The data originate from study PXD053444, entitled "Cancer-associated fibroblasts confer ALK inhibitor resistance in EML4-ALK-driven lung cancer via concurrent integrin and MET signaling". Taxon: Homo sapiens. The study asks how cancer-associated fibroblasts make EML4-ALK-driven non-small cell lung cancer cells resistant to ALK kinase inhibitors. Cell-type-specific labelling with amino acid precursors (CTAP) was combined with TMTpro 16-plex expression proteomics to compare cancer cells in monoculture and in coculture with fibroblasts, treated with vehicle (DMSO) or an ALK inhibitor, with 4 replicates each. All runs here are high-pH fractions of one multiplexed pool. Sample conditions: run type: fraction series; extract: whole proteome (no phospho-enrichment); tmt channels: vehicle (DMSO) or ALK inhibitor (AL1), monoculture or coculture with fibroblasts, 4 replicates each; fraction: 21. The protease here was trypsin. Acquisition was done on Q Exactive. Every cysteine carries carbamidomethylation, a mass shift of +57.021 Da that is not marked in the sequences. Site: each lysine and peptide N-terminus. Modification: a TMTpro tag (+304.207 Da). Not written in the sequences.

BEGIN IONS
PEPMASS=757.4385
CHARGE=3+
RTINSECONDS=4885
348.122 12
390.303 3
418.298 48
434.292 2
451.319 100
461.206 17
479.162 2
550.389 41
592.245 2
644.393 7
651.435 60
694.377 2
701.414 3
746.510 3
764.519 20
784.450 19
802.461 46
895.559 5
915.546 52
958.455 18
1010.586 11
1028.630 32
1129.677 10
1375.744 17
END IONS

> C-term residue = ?
K = lysine.

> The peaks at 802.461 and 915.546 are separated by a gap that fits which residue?
For a gap of 113.085, the match is leucine or isoleucine (L/I), with residue mass 113.084.

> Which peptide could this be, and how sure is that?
{"IPEGTILTMDMLTVK": "99%"}

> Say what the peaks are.
y1	451.319
y3	651.435
b6	915.546
b1	418.298
b5	802.461
y2	550.389
b7	1028.630
y4	764.519
b5-H2O	784.450
b10	1375.744
LTMD internal	461.206
TMD internal	348.122
y6	1010.586
b8	1129.677
b3	644.393
y5	895.559
y4-H2O	746.510
b4	701.414
a1	390.303
TMDM internal	479.162
y1-NH3	434.292